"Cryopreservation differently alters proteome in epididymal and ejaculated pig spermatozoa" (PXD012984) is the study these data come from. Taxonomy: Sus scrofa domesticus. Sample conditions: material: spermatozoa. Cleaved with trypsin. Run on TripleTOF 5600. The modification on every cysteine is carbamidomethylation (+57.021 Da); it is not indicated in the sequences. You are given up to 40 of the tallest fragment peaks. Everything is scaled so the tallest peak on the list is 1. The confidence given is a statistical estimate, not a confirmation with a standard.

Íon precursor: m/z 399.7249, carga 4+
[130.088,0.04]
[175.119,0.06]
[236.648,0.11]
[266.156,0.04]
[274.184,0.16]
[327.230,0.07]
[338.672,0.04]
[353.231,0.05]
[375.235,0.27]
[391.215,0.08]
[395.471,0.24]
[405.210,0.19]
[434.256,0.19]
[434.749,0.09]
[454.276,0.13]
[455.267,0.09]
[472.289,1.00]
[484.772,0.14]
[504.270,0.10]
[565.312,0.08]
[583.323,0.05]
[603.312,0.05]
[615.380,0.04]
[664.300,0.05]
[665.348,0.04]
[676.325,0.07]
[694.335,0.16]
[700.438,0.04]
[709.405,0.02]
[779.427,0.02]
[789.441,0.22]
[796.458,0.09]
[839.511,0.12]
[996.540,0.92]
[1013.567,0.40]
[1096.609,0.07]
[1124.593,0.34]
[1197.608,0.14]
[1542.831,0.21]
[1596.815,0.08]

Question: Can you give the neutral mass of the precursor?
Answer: With 1.00728 as the proton mass, (m/z − 1.00728) × 4 = 1594.870 Da.

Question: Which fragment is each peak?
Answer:
y1: 175.12
y2: 274.18
y3: 375.24
y4: 472.29
y4++: 236.65
b6: 796.46
b6+++: 266.16
b7++: 434.26
b8: 996.54
b9: 1124.59
y4-H2O: 454.28
y4-NH3: 455.27
y5-NH3: 583.32
b6-NH3: 779.43
a9: 1096.61
p-NH3++++: 395.47

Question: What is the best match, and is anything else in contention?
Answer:
* RLRPLCAEQPTVR (prob. 0.99)

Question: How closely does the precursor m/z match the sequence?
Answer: Theoretical m/z = 399.7254, thus error = -1.3 ppm.

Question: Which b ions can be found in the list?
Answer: b6, b7, b8 and b9.

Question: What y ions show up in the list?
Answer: y1, y2, y3 and y4.